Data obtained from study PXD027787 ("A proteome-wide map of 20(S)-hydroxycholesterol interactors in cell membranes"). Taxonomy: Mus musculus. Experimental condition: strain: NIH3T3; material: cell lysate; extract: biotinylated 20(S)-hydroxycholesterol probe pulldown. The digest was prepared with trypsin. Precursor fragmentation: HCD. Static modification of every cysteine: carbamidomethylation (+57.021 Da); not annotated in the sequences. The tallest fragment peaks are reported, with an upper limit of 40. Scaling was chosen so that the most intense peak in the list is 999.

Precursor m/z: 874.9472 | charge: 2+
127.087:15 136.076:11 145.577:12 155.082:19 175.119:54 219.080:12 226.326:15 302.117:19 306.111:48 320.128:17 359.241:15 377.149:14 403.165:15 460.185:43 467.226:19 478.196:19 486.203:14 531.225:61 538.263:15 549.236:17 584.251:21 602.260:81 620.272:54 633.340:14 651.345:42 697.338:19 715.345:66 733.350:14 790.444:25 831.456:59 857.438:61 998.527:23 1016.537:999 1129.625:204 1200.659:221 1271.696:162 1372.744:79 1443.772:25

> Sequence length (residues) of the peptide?
The peptide has 18 residues.

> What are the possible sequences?
* GTM(ox)ATAALPESGSSLALR - 0.99

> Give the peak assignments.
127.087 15 n/a
136.076 11 n/a
145.577 12 n/a
155.082 19 n/a
175.119 54 y1
219.080 12 int(M(ox)A)
226.326 15 n/a
302.117 19 int(TM(ox)A-18)
306.111 48 b3
320.128 17 int(TM(ox)A)
359.241 15 y3
377.149 14 b4
403.165 15 n/a
460.185 43 b5-18
467.226 19 n/a
478.196 19 b5
486.203 14 n/a
531.225 61 b6-18
538.263 15 n/a
549.236 17 b6
584.251 21 n/a
602.260 81 b7-18
620.272 54 b7
633.340 14 n/a
651.345 42 n/a
697.338 19 n/a
715.345 66 b8-18
733.350 14 b8
790.444 25 y8
831.456 59 n/a
857.438 61 n/a
998.527 23 y10-18
1016.537 999 y10
1129.625 204 y11
1200.659 221 y12
1271.696 162 y13
1372.744 79 y14
1443.772 25 y15

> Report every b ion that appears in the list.
b3, b4, b5, b6, b7 and b8.

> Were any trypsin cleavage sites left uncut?
There are none.

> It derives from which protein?
Transmembrane protein 242 (Tmem242, Q8VCR3), residues 63 to 80.